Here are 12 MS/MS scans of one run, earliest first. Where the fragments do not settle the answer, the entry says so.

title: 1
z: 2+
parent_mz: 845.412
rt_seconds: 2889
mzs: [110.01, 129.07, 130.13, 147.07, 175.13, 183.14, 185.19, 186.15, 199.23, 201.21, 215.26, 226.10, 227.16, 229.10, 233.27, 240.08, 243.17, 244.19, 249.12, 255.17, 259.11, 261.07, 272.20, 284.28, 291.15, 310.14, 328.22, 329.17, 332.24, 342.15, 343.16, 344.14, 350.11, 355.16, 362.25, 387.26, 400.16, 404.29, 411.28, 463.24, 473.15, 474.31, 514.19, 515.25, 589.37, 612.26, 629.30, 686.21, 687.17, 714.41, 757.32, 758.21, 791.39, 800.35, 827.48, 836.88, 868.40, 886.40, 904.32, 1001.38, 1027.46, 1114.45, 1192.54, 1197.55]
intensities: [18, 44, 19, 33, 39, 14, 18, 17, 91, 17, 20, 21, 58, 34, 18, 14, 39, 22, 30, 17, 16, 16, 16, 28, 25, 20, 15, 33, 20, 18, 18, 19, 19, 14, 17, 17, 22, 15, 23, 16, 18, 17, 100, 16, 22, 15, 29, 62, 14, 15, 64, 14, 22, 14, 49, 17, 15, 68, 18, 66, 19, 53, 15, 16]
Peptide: LITTM(+15.99)LDEAGN(+0.98)NAGPR 60%; LITTM(+15.99)LDEAGNN(+0.98)AGPR 40%
The site of the modification is ambiguous.
Marked peaks for the first candidate: 175.13: y1, 272.20: y2, 329.17: y3, 400.16: y4, 514.19: y5, 629.30: y6, 686.21: y7, 757.32: y8, 886.40: y9, 1001.38: y10, 1114.45: y11, 227.16: b2, 328.22: b3, 612.26: y6-NH3, 868.40: y9-H2O, 310.14: b3-H2O, 411.28: b4-H2O, 199.23: a2, 515.25: y5 isotope, 687.17: y7 isotope, 758.21: y8 isotope

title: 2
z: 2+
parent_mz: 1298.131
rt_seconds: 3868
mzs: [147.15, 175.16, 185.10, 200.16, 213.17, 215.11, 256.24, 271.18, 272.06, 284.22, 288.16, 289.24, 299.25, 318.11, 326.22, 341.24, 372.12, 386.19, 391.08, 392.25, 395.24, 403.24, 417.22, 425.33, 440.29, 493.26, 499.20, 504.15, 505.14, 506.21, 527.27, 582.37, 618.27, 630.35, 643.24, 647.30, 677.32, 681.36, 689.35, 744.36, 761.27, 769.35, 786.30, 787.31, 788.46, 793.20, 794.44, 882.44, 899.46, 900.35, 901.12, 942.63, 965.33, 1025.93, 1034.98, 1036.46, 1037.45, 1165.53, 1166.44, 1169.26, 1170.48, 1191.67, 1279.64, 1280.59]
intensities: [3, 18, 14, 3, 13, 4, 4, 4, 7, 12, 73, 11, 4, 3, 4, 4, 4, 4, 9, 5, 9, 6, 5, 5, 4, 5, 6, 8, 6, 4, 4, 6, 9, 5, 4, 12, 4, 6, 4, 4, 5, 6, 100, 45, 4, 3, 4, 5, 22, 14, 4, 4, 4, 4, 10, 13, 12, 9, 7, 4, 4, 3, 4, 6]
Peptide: VIAAGN(+0.98)GC(+57.02)TDDLQLEHLPANTDIR as its M+1 isotope 90%
Marked peaks: 175.16: y1, 288.16: y2, 403.24: y3, 504.15: y4, 618.27: y5, 689.35: y6, 786.30: y7, 899.46: y8, 1036.46: y9, 1165.53: y10, 1034.98: y18^2+, 1191.67: y22^2+, 213.17: b2, 284.22: b3, 527.27: b6, 744.36: b8, 271.18: y2-NH3, 386.19: y3-NH3, 769.35: y7-NH3, 882.44: y8-NH3, 395.24: b5-NH3, 185.10: a2, 256.24: a3, 499.20: a6, 787.31: y7 isotope, 900.35: y8 isotope, 1166.44: y10 isotope

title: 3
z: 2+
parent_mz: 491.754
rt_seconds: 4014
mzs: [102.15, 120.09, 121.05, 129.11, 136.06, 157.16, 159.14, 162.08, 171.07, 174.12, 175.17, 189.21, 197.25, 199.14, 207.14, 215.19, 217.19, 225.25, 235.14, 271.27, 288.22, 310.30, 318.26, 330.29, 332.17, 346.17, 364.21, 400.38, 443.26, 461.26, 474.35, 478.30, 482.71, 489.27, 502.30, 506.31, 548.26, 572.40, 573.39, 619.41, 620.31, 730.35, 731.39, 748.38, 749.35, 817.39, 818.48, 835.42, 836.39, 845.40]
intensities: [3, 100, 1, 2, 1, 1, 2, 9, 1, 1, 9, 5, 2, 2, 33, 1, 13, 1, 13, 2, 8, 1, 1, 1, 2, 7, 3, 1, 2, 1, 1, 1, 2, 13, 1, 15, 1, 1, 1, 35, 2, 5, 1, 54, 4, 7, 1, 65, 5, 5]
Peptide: FSELW(+31.99)LR 90%
Marked peaks: 175.17: y1, 288.22: y2, 506.31: y3, 619.41: y4, 748.38: y5, 835.42: y6, 235.14: b2, 364.21: b3, 489.27: y3-NH3, 730.35: y5-H2O, 817.39: y6-H2O, 217.19: b2-H2O, 346.17: b3-H2O, 207.14: a2, 620.31: y4 isotope, 749.35: y5 isotope, 836.39: y6 isotope

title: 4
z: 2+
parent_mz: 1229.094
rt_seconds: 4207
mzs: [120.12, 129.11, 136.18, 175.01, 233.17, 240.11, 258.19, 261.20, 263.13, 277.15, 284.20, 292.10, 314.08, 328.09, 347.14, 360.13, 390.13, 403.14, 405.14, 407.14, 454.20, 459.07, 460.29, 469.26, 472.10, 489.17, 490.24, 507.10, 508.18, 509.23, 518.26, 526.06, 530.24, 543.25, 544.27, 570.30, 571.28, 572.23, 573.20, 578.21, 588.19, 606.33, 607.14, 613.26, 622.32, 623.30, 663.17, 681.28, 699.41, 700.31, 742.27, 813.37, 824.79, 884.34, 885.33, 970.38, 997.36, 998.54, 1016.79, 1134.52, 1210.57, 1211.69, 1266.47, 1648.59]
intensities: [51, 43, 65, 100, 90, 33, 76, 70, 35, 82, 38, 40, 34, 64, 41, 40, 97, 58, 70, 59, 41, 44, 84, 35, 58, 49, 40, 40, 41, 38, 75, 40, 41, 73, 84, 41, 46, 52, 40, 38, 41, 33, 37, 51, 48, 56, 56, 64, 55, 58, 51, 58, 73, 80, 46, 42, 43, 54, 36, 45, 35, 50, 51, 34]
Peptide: IFEQYQPDAVMHLAAESHVDR as its M+1 isotope 99%
Marked peaks: 175.01: y1, 613.26: y5, 742.27: y6, 813.37: y7, 884.34: y8, 997.36: y9, 1134.52: y10, 261.20: b2, 390.13: b3, 518.26: b4, 681.28: b5, 233.17: a2, 120.12: immonium F, 136.18: immonium Y, 885.33: y8 isotope

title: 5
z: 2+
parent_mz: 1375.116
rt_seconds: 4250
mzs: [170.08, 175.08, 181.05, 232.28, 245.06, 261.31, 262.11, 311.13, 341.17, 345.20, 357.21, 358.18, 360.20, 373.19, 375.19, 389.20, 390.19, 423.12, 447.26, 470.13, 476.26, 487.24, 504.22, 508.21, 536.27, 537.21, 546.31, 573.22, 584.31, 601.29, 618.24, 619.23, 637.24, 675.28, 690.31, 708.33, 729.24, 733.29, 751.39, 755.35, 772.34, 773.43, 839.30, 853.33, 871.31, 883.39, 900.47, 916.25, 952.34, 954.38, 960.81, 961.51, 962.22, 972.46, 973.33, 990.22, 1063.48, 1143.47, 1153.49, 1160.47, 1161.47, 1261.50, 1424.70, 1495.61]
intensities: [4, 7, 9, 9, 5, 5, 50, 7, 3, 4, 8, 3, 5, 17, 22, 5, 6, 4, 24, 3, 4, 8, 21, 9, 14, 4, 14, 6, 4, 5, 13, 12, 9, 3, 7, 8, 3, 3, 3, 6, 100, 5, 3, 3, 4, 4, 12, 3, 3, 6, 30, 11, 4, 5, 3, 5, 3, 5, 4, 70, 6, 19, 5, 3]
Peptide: NM(+15.99)LENPGW(+31.99)YTAYTPYQPEVSQGR 85%
Marked peaks: 175.08: y1, 232.28: y2, 360.20: y3, 447.26: y4, 546.31: y5, 675.28: y6, 900.47: y8, 1063.48: y9, 1160.47: y10, 1261.50: y11, 1424.70: y12, 262.11: b2, 375.19: b3, 504.22: b4, 618.24: b5, 1153.49: b9, 883.39: y8-NH3, 1143.47: y10-NH3, 245.06: b2-NH3, 357.21: b3-H2O, 487.24: b4-NH3, 601.29: b5-NH3, 972.46: b8-H2O, 476.26: a4, 772.34: b7 or y7, 1161.47: y10 isotope

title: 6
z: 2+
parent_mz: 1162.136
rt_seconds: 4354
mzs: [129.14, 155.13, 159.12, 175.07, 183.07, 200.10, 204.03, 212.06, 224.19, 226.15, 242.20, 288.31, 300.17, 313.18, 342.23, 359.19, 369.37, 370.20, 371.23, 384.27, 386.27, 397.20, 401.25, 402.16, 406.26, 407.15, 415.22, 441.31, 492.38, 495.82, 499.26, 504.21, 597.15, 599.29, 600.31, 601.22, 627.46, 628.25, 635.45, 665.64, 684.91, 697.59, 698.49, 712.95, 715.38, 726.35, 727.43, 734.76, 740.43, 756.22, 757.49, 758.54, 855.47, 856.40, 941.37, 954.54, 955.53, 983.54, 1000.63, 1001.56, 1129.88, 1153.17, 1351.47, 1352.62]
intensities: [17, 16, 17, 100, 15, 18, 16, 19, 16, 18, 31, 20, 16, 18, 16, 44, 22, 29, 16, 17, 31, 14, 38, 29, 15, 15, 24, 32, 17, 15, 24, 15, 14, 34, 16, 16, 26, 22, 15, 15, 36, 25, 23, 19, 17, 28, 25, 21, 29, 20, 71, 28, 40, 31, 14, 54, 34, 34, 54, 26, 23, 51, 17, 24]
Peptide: KLQAWVEVPGVDQDRIEALR as its M+1 isotope 99%
Marked peaks: 175.07: y1, 288.31: y2, 359.19: y3, 757.49: y6, 1000.63: y8, 684.91: y12^2+, 242.20: b2, 370.20: b3, 441.31: b4, 627.46: b5, 726.35: b6, 855.47: b7, 954.54: b8, 740.43: y6-NH3, 983.54: y8-NH3, 224.19: b2-H2O, 342.23: a3 or y3-NH3, 159.12: immonium W, 758.54: y6 isotope, 955.53: b8 isotope, 1001.56: y8 isotope

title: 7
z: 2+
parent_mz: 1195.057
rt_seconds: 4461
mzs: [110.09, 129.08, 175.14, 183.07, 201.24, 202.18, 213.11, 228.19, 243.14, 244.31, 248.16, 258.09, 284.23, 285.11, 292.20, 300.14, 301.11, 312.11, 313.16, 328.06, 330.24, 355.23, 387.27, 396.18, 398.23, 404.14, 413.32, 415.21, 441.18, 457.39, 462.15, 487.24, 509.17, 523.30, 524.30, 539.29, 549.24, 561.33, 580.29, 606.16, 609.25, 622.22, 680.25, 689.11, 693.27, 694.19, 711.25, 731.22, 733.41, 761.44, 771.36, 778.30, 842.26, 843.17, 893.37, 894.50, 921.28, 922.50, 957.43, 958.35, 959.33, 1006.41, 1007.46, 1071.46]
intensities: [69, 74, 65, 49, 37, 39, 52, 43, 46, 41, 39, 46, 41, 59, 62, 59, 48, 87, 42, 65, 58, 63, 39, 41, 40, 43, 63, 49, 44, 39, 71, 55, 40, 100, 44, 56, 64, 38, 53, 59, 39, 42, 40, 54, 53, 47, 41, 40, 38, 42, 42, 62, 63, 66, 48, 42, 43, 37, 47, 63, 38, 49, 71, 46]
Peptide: LSELGNQYSNNVLDATM(+15.99)GW(+31.99)TK 40%
Marked peaks: 248.16: y2, 523.30: y4, 771.36: y6, 842.26: y7, 957.43: y8, 201.24: b2, 330.24: b3, 524.30: y4 isotope

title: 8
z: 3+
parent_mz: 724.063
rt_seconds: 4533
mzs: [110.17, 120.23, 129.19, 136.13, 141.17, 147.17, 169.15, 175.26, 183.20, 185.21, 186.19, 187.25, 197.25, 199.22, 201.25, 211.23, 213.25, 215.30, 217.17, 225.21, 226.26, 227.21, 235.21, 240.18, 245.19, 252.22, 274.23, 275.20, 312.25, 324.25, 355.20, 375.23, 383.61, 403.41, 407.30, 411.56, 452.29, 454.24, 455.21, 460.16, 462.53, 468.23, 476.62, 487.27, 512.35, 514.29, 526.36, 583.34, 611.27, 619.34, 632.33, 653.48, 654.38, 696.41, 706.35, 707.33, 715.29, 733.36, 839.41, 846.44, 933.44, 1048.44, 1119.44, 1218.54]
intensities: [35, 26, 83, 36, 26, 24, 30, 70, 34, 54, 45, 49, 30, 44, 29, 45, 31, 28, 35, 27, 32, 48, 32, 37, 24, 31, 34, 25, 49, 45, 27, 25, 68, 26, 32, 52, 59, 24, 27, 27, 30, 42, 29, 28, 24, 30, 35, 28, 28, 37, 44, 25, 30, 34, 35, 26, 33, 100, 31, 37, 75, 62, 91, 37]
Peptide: KPELDAK(+57.02)LVADSITSQLER 75%
Marked peaks: 175.26: y1, 632.33: y5, 733.36: y6, 846.44: y7, 933.44: y8, 1048.44: y9, 1119.44: y10, 1218.54: y11, 226.26: b2, 355.20: b3, 468.23: b4, 583.34: b5, 654.38: b6, 839.41: b7, 476.62: b8^2+, 526.36: b9^2+, 375.23: b10^3+, 619.34: b11^2+

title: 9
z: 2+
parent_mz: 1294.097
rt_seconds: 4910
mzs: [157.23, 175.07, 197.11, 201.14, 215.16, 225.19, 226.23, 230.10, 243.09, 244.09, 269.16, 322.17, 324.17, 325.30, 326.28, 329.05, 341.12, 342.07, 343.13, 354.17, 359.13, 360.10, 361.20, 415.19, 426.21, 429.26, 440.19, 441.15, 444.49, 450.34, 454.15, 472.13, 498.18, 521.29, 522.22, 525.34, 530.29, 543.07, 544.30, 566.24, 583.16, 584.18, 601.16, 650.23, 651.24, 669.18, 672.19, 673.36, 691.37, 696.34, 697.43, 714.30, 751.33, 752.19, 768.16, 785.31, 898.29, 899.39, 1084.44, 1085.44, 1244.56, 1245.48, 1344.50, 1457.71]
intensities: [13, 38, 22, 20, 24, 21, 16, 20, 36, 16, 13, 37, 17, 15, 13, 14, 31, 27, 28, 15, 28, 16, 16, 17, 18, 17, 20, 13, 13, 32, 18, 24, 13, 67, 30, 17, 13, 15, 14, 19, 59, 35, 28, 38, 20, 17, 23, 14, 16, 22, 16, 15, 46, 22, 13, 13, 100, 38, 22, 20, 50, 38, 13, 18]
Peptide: EIENDLAESQNVC(+57.02)SVFTEAQFR as its M+1 isotope 99%
Marked peaks: 175.07: y1, 322.17: y2, 450.34: y3, 521.29: y4, 650.23: y5, 751.33: y6, 898.29: y7, 1084.44: y9, 1244.56: y10, 672.19: y11^2+, 1457.71: y12, 243.09: b2, 601.16: b5, 714.30: b6, 785.31: b7, 225.19: b2-H2O, 354.17: b3-H2O, 583.16: b5-H2O, 696.34: b6-H2O, 215.16: a2, 522.22: y4 isotope, 651.24: y5 isotope, 752.19: y6 isotope, 899.39: y7 isotope, 1245.48: y10 isotope

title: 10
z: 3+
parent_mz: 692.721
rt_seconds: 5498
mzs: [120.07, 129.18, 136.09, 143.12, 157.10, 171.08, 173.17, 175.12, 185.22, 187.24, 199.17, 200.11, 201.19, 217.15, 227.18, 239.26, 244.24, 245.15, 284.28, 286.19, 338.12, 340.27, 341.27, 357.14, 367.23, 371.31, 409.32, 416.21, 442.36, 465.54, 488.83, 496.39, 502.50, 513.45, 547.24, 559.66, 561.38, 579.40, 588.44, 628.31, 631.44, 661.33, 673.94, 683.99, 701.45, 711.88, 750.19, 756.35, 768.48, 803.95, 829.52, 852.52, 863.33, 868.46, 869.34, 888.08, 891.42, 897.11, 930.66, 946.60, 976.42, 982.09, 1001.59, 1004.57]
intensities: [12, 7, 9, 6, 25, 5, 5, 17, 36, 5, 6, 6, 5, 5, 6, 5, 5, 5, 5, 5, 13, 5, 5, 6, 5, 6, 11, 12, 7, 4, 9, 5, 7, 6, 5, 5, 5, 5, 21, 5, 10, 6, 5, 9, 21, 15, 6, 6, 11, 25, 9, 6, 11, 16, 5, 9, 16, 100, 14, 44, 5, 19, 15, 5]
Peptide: no reliable match

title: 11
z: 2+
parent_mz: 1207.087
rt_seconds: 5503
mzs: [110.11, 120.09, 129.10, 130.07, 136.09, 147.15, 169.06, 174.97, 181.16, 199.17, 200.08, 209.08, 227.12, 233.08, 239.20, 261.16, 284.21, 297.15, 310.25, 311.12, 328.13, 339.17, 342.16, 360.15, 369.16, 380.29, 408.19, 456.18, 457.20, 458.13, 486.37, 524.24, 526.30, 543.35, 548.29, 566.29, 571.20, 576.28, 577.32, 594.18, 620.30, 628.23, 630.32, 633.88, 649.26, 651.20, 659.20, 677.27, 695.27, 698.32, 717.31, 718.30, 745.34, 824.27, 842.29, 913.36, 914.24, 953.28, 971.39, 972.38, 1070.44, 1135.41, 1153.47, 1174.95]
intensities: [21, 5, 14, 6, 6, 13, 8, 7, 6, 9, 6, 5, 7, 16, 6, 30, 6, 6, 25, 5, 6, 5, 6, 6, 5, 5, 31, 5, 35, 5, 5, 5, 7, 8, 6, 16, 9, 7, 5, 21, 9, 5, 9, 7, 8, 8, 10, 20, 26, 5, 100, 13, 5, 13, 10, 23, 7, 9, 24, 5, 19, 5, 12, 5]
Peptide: (+42.01)-ALDDHTFEVTLSEPVPYFYK 85%
Marked peaks: 147.15: y1, 310.25: y2, 620.30: y4, 717.31: y5, 913.36: y7, 227.12: b2, 342.16: b3, 594.18: b5, 695.27: b6, 842.29: b7, 971.39: b8, 1070.44: b9, 129.10: y1-H2O, 209.08: b2-H2O, 576.28: b5-H2O, 677.27: b6-H2O, 824.27: b7-H2O, 953.28: b8-H2O, 1153.47: b10-H2O, 199.17: a2, 566.29: a5, 457.20: y3 or b4, 110.11: immonium H, 120.09: immonium F, 136.09: immonium Y, 718.30: y5 isotope, 914.24: y7 isotope, 972.38: b8 isotope

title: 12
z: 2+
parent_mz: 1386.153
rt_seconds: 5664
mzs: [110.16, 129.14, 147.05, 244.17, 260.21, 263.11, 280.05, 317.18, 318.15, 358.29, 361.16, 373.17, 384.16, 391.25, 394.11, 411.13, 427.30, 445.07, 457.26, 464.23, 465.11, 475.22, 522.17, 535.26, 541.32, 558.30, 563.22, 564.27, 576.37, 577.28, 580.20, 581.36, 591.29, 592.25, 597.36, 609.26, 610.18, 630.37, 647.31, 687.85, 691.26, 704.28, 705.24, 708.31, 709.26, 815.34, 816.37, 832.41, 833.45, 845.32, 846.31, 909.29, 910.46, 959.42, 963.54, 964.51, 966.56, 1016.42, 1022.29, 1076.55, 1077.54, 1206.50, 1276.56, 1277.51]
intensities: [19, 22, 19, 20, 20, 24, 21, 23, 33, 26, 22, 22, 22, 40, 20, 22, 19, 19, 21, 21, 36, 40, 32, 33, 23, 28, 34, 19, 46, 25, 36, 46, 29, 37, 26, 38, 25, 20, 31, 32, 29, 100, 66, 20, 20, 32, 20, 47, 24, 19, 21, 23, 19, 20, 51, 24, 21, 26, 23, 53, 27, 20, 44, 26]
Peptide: WM(+15.99)MDQSNIGSGATVAELMQGATNTLK as its M+1 isotope 50%; WMM(+15.99)DQSNIGSGATVAELMQGATNTLK as its M+1 isotope 50%
The site of the modification is ambiguous.
Marked peaks for the first candidate: 147.05: y1, 260.21: y2, 361.16: y3, 475.22: y4, 576.37: y5, 647.31: y6, 704.28: y7, 832.41: y8, 963.54: y9, 1076.55: y10, 1276.56: y12, 846.31: y17^2+, 465.11: b3, 580.20: b4, 708.31: b5, 909.29: b7, 1022.29: b8, 129.14: y1-H2O, 457.26: y4-H2O, 558.30: y5-H2O, 815.34: y8-NH3, 691.26: b5-NH3, 1206.50: b11-NH3, 816.37: y8-NH3 isotope, 833.45: y8 isotope, 964.51: y9 isotope, 1077.54: y10 isotope

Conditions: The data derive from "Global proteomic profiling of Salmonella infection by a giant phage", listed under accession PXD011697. The material is from Salmonella phage SPN3US. Cells pelleted, boiled in SDS buffer, separated on 12% SDS-PAGE, each lane cut into six slices, reduced (TCEP), alkylated (iodoacetamide), trypsin digested in gel; HPLC-ESI-MS/MS on Orbitrap Fusion Lumos. The protease here was trypsin. Analysis was carried out on Orbitrap Fusion Lumos. Fragment masses are of low resolution, good to about 0.5 m/z.